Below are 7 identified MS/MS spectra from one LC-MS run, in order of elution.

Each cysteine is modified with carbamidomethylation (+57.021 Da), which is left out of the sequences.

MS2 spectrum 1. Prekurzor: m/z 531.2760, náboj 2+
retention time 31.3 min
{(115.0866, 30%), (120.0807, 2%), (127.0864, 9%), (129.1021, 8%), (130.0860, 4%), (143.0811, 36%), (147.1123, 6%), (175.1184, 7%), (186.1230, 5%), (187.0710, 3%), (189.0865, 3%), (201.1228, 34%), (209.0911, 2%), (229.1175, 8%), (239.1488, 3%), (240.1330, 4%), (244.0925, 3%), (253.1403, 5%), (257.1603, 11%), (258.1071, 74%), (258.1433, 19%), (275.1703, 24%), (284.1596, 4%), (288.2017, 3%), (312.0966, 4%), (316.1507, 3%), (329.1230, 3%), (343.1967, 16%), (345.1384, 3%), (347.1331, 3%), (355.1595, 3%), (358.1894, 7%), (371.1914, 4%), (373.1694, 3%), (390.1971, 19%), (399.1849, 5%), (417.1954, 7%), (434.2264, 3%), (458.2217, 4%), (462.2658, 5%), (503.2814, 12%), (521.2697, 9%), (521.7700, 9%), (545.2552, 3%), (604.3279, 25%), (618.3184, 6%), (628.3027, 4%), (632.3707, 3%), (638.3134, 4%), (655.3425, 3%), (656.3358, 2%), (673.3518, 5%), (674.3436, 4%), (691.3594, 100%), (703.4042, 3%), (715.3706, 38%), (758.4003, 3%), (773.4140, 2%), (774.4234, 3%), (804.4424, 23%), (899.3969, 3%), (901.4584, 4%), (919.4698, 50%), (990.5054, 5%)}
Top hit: AADISTLDQK
Confidence in the match: 99%
Alternative assignments: none
What each peak is:
{(115.0866, 30%) [a2], (120.0807, 2%) [unassigned], (127.0864, 9%) [unassigned], (129.1021, 8%) [y1-H2O], (130.0860, 4%) [y1-NH3], (143.0811, 36%) [b2], (147.1123, 6%) [y1], (175.1184, 7%) [unassigned], (186.1230, 5%) [unassigned], (187.0710, 3%) [int. AD], (189.0865, 3%) [int. ST], (201.1228, 34%) [int. IS], (209.0911, 2%) [unassigned], (229.1175, 8%) [int. DI], (239.1488, 3%) [unassigned], (240.1330, 4%) [unassigned], (244.0925, 3%) [int. DQ], (253.1403, 5%) [unassigned], (257.1603, 11%) [y2-H2O], (258.1071, 74%) [b3], (258.1433, 19%) [y2-NH3], (275.1703, 24%) [y2], (284.1596, 4%) [unassigned], (288.2017, 3%) [unassigned], (312.0966, 4%) [unassigned], (316.1507, 3%) [int. DIS], (329.1230, 3%) [unassigned], (343.1967, 16%) [a4], (345.1384, 3%) [unassigned], (347.1331, 3%) [unassigned], (355.1595, 3%) [unassigned], (358.1894, 7%) [unassigned], (371.1914, 4%) [b4], (373.1694, 3%) [y3-NH3], (390.1971, 19%) [y3], (399.1849, 5%) [unassigned], (417.1954, 7%) [int. DIST], (434.2264, 3%) [unassigned], (458.2217, 4%) [b5], (462.2658, 5%) [unassigned], (503.2814, 12%) [y4], (521.2697, 9%) [unassigned], (521.7700, 9%) [unassigned], (545.2552, 3%) [unassigned], (604.3279, 25%) [y5], (618.3184, 6%) [unassigned], (628.3027, 4%) [unassigned], (632.3707, 3%) [unassigned], (638.3134, 4%) [unassigned], (655.3425, 3%) [unassigned], (656.3358, 2%) [unassigned], (673.3518, 5%) [y6-H2O], (674.3436, 4%) [unassigned], (691.3594, 100%) [y6], (703.4042, 3%) [unassigned], (715.3706, 38%) [unassigned], (758.4003, 3%) [unassigned], (773.4140, 2%) [unassigned], (774.4234, 3%) [unassigned], (804.4424, 23%) [y7], (899.3969, 3%) [unassigned], (901.4584, 4%) [y8-H2O], (919.4698, 50%) [y8], (990.5054, 5%) [y9]}

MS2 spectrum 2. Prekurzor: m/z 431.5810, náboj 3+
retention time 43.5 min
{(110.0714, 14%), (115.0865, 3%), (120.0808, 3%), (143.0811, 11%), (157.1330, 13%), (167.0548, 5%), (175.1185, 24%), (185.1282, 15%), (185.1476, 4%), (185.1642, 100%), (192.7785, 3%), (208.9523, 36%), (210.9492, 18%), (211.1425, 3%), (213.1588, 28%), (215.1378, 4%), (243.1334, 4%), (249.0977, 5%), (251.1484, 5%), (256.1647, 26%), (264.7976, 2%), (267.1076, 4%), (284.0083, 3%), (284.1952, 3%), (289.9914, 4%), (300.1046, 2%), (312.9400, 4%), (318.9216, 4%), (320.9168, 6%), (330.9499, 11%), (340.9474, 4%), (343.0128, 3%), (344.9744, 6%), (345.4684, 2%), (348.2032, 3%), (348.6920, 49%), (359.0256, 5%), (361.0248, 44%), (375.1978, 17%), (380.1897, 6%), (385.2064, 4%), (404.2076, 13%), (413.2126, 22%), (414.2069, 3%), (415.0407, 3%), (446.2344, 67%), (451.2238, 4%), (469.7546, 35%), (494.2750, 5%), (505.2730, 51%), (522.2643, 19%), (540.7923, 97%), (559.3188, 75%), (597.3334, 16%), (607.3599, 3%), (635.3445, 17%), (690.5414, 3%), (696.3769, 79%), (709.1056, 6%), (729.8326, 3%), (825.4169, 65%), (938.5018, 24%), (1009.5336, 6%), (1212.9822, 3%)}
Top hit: VLAALEHLAAER
Confidence in the match: 99%
Alternative assignments: none
What each peak is:
{(110.0714, 14%) [imm H], (115.0865, 3%) [int. AA-CO], (120.0808, 3%) [unassigned], (143.0811, 11%) [int. AA], (157.1330, 13%) [int. LA-CO], (167.0548, 5%) [unassigned], (175.1185, 24%) [y1], (185.1282, 15%) [int. LA], (185.1476, 4%) [unassigned], (185.1642, 100%) [a2], (192.7785, 3%) [unassigned], (208.9523, 36%) [unassigned], (210.9492, 18%) [unassigned], (211.1425, 3%) [unassigned], (213.1588, 28%) [b2], (215.1378, 4%) [int. LE-CO], (243.1334, 4%) [int. LE], (249.0977, 5%) [int. EH-H2O], (251.1484, 5%) [int. HL], (256.1647, 26%) [int. LAA], (264.7976, 2%) [unassigned], (267.1076, 4%) [int. EH], (284.0083, 3%) [unassigned], (284.1952, 3%) [b3], (289.9914, 4%) [unassigned], (300.1046, 2%) [unassigned], (312.9400, 4%) [unassigned], (318.9216, 4%) [unassigned], (320.9168, 6%) [unassigned], (330.9499, 11%) [unassigned], (340.9474, 4%) [unassigned], (343.0128, 3%) [unassigned], (344.9744, 6%) [unassigned], (345.4684, 2%) [unassigned], (348.2032, 3%) [unassigned], (348.6920, 49%) [y6++], (359.0256, 5%) [unassigned], (361.0248, 44%) [unassigned], (375.1978, 17%) [y3], (380.1897, 6%) [int. LEH], (385.2064, 4%) [int. AALE], (404.2076, 13%) [y7-H2O++], (413.2126, 22%) [y7++], (414.2069, 3%) [unassigned], (415.0407, 3%) [unassigned], (446.2344, 67%) [y4], (451.2238, 4%) [unassigned], (469.7546, 35%) [y8++], (494.2750, 5%) [unassigned], (505.2730, 51%) [y9++], (522.2643, 19%) [unassigned], (540.7923, 97%) [y10++], (559.3188, 75%) [y5], (597.3334, 16%) [y11++], (607.3599, 3%) [unassigned], (635.3445, 17%) [unassigned], (690.5414, 3%) [unassigned], (696.3769, 79%) [y6], (709.1056, 6%) [unassigned], (729.8326, 3%) [unassigned], (825.4169, 65%) [y7], (938.5018, 24%) [y8], (1009.5336, 6%) [y9], (1212.9822, 3%) [unassigned]}

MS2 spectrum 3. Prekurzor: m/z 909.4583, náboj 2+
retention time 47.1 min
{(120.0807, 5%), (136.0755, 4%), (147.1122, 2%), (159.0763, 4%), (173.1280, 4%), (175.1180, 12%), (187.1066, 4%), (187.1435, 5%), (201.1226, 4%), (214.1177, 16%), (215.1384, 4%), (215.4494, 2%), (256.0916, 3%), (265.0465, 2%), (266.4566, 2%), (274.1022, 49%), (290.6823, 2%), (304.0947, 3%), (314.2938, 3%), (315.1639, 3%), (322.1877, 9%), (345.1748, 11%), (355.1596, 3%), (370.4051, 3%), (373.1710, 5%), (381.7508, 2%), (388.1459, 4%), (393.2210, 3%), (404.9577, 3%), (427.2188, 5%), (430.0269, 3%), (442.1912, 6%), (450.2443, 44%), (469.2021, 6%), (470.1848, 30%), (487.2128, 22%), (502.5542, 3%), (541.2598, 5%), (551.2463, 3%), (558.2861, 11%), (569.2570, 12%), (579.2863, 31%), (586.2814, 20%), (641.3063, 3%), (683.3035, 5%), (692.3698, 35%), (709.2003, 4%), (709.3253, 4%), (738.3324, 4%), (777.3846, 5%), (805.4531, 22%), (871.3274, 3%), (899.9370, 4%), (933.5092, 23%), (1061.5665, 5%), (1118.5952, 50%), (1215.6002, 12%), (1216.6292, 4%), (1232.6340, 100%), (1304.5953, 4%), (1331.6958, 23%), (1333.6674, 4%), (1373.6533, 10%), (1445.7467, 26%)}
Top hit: TGDVNVNGQQILEGAFR
Confidence in the match: 99%
Alternative assignments: none
What each peak is:
{(120.0807, 5%) [imm F], (136.0755, 4%) [unassigned], (147.1122, 2%) [unassigned], (159.0763, 4%) [b2], (173.1280, 4%) [unassigned], (175.1180, 12%) [y1], (187.1066, 4%) [unassigned], (187.1435, 5%) [unassigned], (201.1226, 4%) [unassigned], (214.1177, 16%) [int. VN], (215.1384, 4%) [unassigned], (215.4494, 2%) [unassigned], (256.0916, 3%) [b3-H2O], (265.0465, 2%) [unassigned], (266.4566, 2%) [unassigned], (274.1022, 49%) [b3], (290.6823, 2%) [unassigned], (304.0947, 3%) [unassigned], (314.2938, 3%) [unassigned], (315.1639, 3%) [unassigned], (322.1877, 9%) [y2], (345.1748, 11%) [a4], (355.1596, 3%) [b4-H2O], (370.4051, 3%) [unassigned], (373.1710, 5%) [b4], (381.7508, 2%) [unassigned], (388.1459, 4%) [unassigned], (393.2210, 3%) [y3], (404.9577, 3%) [unassigned], (427.2188, 5%) [unassigned], (430.0269, 3%) [unassigned], (442.1912, 6%) [unassigned], (450.2443, 44%) [y4], (469.2021, 6%) [b5-H2O], (470.1848, 30%) [b5-NH3], (487.2128, 22%) [b5], (502.5542, 3%) [unassigned], (541.2598, 5%) [unassigned], (551.2463, 3%) [unassigned], (558.2861, 11%) [a6], (569.2570, 12%) [b6-NH3], (579.2863, 31%) [y5], (586.2814, 20%) [b6], (641.3063, 3%) [unassigned], (683.3035, 5%) [b7-NH3], (692.3698, 35%) [y6], (709.2003, 4%) [unassigned], (709.3253, 4%) [unassigned], (738.3324, 4%) [unassigned], (777.3846, 5%) [unassigned], (805.4531, 22%) [y7], (871.3274, 3%) [unassigned], (899.9370, 4%) [unassigned], (933.5092, 23%) [y8], (1061.5665, 5%) [y9], (1118.5952, 50%) [y10], (1215.6002, 12%) [y11-NH3], (1216.6292, 4%) [unassigned], (1232.6340, 100%) [y11], (1304.5953, 4%) [unassigned], (1331.6958, 23%) [y12], (1333.6674, 4%) [unassigned], (1373.6533, 10%) [unassigned], (1445.7467, 26%) [y13]}

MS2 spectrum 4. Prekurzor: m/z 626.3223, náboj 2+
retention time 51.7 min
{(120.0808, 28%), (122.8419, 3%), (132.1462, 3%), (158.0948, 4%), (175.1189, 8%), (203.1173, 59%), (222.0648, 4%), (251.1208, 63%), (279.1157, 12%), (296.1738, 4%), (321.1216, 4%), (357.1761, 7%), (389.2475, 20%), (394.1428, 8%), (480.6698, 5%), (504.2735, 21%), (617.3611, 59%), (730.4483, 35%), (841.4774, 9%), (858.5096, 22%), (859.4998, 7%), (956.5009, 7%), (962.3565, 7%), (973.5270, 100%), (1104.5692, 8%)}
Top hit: FMDQLLDTIR
Confidence in the match: 99%
Alternative assignments: none
What each peak is:
{(120.0808, 28%) [imm F], (122.8419, 3%) [unassigned], (132.1462, 3%) [unassigned], (158.0948, 4%) [y1-NH3], (175.1189, 8%) [y1], (203.1173, 59%) [unassigned], (222.0648, 4%) [unassigned], (251.1208, 63%) [a2], (279.1157, 12%) [b2], (296.1738, 4%) [unassigned], (321.1216, 4%) [unassigned], (357.1761, 7%) [int. DQL], (389.2475, 20%) [y3], (394.1428, 8%) [b3], (480.6698, 5%) [unassigned], (504.2735, 21%) [y4], (617.3611, 59%) [y5], (730.4483, 35%) [y6], (841.4774, 9%) [y7-NH3], (858.5096, 22%) [y7], (859.4998, 7%) [unassigned], (956.5009, 7%) [y8-NH3], (962.3565, 7%) [unassigned], (973.5270, 100%) [y8], (1104.5692, 8%) [y9]}

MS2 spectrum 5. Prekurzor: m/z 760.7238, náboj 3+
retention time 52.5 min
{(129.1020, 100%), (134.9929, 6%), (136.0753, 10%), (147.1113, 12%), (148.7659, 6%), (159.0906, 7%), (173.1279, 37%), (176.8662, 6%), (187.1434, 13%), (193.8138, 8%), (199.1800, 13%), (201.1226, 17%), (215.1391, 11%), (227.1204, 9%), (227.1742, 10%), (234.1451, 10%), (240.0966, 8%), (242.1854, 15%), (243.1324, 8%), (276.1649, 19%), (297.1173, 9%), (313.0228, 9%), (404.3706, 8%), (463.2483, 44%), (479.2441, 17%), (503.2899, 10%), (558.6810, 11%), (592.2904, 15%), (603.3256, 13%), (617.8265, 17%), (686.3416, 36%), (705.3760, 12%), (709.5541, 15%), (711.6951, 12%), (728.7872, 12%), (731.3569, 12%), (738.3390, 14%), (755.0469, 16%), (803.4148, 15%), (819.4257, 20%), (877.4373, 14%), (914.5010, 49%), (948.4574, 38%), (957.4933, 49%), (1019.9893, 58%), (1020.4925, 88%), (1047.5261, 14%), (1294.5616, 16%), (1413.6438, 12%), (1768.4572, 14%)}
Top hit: LKDEDYLKDIVENLETQSK
Confidence in the match: 99%
Alternative assignments: none
What each peak is:
{(129.1020, 100%) [y1-H2O], (134.9929, 6%) [unassigned], (136.0753, 10%) [imm Y], (147.1113, 12%) [y1], (148.7659, 6%) [unassigned], (159.0906, 7%) [unassigned], (173.1279, 37%) [unassigned], (176.8662, 6%) [unassigned], (187.1434, 13%) [unassigned], (193.8138, 8%) [unassigned], (199.1800, 13%) [unassigned], (201.1226, 17%) [unassigned], (215.1391, 11%) [unassigned], (227.1204, 9%) [unassigned], (227.1742, 10%) [unassigned], (234.1451, 10%) [y2], (240.0966, 8%) [unassigned], (242.1854, 15%) [b2], (243.1324, 8%) [unassigned], (276.1649, 19%) [unassigned], (297.1173, 9%) [unassigned], (313.0228, 9%) [unassigned], (404.3706, 8%) [unassigned], (463.2483, 44%) [y4], (479.2441, 17%) [unassigned], (503.2899, 10%) [unassigned], (558.6810, 11%) [unassigned], (592.2904, 15%) [y5], (603.3256, 13%) [unassigned], (617.8265, 17%) [unassigned], (686.3416, 36%) [unassigned], (705.3760, 12%) [y6], (709.5541, 15%) [unassigned], (711.6951, 12%) [unassigned], (728.7872, 12%) [unassigned], (731.3569, 12%) [unassigned], (738.3390, 14%) [unassigned], (755.0469, 16%) [prec-NH3+++], (803.4148, 15%) [unassigned], (819.4257, 20%) [unassigned], (877.4373, 14%) [unassigned], (914.5010, 49%) [unassigned], (948.4574, 38%) [y8], (957.4933, 49%) [unassigned], (1019.9893, 58%) [y17++], (1020.4925, 88%) [y17++ isotope], (1047.5261, 14%) [y9], (1294.5616, 16%) [unassigned], (1413.6438, 12%) [unassigned], (1768.4572, 14%) [unassigned]}

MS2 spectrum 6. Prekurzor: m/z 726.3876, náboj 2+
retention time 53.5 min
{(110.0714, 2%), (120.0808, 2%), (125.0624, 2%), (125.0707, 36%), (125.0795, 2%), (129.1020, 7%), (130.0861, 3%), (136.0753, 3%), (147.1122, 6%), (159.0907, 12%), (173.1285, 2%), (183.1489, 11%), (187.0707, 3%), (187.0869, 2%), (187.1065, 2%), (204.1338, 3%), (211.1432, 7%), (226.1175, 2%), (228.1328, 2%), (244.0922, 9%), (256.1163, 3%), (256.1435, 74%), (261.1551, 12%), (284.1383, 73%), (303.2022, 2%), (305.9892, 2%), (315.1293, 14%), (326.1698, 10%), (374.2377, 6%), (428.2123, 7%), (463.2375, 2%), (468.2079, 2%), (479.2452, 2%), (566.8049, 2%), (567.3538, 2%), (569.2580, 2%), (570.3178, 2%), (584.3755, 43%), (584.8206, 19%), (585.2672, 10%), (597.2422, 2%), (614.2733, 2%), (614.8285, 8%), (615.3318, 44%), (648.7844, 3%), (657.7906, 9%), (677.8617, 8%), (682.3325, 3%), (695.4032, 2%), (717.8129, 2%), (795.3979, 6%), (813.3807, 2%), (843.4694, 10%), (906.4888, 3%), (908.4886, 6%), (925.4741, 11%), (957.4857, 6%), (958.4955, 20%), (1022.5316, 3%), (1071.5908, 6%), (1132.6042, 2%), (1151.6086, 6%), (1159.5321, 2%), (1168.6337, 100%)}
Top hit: PWPLDMQPLLNK
Confidence in the match: 99%
Alternative assignments: none
What each peak is:
{(110.0714, 2%) [unassigned], (120.0808, 2%) [unassigned], (125.0624, 2%) [unassigned], (125.0707, 36%) [unassigned], (125.0795, 2%) [unassigned], (129.1020, 7%) [y1-H2O], (130.0861, 3%) [y1-NH3], (136.0753, 3%) [unassigned], (147.1122, 6%) [y1], (159.0907, 12%) [imm W], (173.1285, 2%) [unassigned], (183.1489, 11%) [int. PL-CO], (187.0707, 3%) [unassigned], (187.0869, 2%) [unassigned], (187.1065, 2%) [unassigned], (204.1338, 3%) [unassigned], (211.1432, 7%) [int. PL], (226.1175, 2%) [int. QP], (228.1328, 2%) [int. LN], (244.0922, 9%) [unassigned], (256.1163, 3%) [unassigned], (256.1435, 74%) [a2], (261.1551, 12%) [y2], (284.1383, 73%) [b2], (303.2022, 2%) [unassigned], (305.9892, 2%) [unassigned], (315.1293, 14%) [unassigned], (326.1698, 10%) [int. PLD], (374.2377, 6%) [y3], (428.2123, 7%) [unassigned], (463.2375, 2%) [unassigned], (468.2079, 2%) [unassigned], (479.2452, 2%) [unassigned], (566.8049, 2%) [unassigned], (567.3538, 2%) [y5-NH3], (569.2580, 2%) [unassigned], (570.3178, 2%) [unassigned], (584.3755, 43%) [y5], (584.8206, 19%) [y10++], (585.2672, 10%) [int. PLDMQ], (597.2422, 2%) [unassigned], (614.2733, 2%) [unassigned], (614.8285, 8%) [unassigned], (615.3318, 44%) [unassigned], (648.7844, 3%) [unassigned], (657.7906, 9%) [unassigned], (677.8617, 8%) [y11++], (682.3325, 3%) [unassigned], (695.4032, 2%) [y6-NH3], (717.8129, 2%) [unassigned], (795.3979, 6%) [unassigned], (813.3807, 2%) [unassigned], (843.4694, 10%) [y7], (906.4888, 3%) [unassigned], (908.4886, 6%) [unassigned], (925.4741, 11%) [unassigned], (957.4857, 6%) [unassigned], (958.4955, 20%) [y8], (1022.5316, 3%) [unassigned], (1071.5908, 6%) [y9], (1132.6042, 2%) [unassigned], (1151.6086, 6%) [y10-NH3], (1159.5321, 2%) [unassigned], (1168.6337, 100%) [y10]}

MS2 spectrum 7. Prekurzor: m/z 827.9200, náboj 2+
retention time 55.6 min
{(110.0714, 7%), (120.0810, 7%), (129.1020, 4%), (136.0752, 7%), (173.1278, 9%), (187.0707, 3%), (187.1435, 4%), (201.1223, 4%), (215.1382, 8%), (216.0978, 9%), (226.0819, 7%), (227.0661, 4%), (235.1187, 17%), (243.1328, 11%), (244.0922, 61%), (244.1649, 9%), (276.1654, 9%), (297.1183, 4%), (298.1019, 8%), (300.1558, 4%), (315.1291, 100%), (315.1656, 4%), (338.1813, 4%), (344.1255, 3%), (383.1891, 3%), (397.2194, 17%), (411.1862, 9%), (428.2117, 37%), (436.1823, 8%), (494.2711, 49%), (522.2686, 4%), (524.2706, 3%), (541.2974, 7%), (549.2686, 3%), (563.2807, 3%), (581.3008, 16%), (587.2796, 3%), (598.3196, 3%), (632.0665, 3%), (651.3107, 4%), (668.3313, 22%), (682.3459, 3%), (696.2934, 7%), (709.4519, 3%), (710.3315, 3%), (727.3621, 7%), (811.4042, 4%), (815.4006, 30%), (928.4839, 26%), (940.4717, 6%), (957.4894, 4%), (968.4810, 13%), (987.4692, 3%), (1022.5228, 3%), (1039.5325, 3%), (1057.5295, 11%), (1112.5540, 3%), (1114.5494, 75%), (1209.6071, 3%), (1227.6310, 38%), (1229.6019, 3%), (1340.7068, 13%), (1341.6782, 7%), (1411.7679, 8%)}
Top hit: NEALLGELFSSPHLQ
Confidence in the match: 99%
Alternative assignments: none
What each peak is:
{(110.0714, 7%) [imm H], (120.0810, 7%) [imm F], (129.1020, 4%) [unassigned], (136.0752, 7%) [unassigned], (173.1278, 9%) [unassigned], (187.0707, 3%) [int. GE], (187.1435, 4%) [unassigned], (201.1223, 4%) [unassigned], (215.1382, 8%) [unassigned], (216.0978, 9%) [a2], (226.0819, 7%) [b2-H2O], (227.0661, 4%) [b2-NH3], (235.1187, 17%) [int. PH], (243.1328, 11%) [y2-NH3], (244.0922, 61%) [b2], (244.1649, 9%) [unassigned], (276.1654, 9%) [unassigned], (297.1183, 4%) [b3-H2O], (298.1019, 8%) [b3-NH3], (300.1558, 4%) [int. LGE], (315.1291, 100%) [b3], (315.1656, 4%) [unassigned], (338.1813, 4%) [unassigned], (344.1255, 3%) [unassigned], (383.1891, 3%) [unassigned], (397.2194, 17%) [y3], (411.1862, 9%) [b4-NH3], (428.2117, 37%) [b4], (436.1823, 8%) [unassigned], (494.2711, 49%) [y4], (522.2686, 4%) [unassigned], (524.2706, 3%) [b5-NH3], (541.2974, 7%) [b5], (549.2686, 3%) [y10-NH3++], (563.2807, 3%) [unassigned], (581.3008, 16%) [y5], (587.2796, 3%) [unassigned], (598.3196, 3%) [b6], (632.0665, 3%) [unassigned], (651.3107, 4%) [y6-NH3], (668.3313, 22%) [y6], (682.3459, 3%) [unassigned], (696.2934, 7%) [unassigned], (709.4519, 3%) [unassigned], (710.3315, 3%) [b7-NH3], (727.3621, 7%) [b7], (811.4042, 4%) [unassigned], (815.4006, 30%) [y7], (928.4839, 26%) [y8], (940.4717, 6%) [unassigned], (957.4894, 4%) [unassigned], (968.4810, 13%) [unassigned], (987.4692, 3%) [unassigned], (1022.5228, 3%) [unassigned], (1039.5325, 3%) [y9-H2O], (1057.5295, 11%) [y9], (1112.5540, 3%) [unassigned], (1114.5494, 75%) [y10], (1209.6071, 3%) [y11-H2O], (1227.6310, 38%) [y11], (1229.6019, 3%) [unassigned], (1340.7068, 13%) [y12], (1341.6782, 7%) [unassigned], (1411.7679, 8%) [y13]}

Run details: The sample originates from Homo sapiens. Fragmentation was done with HCD.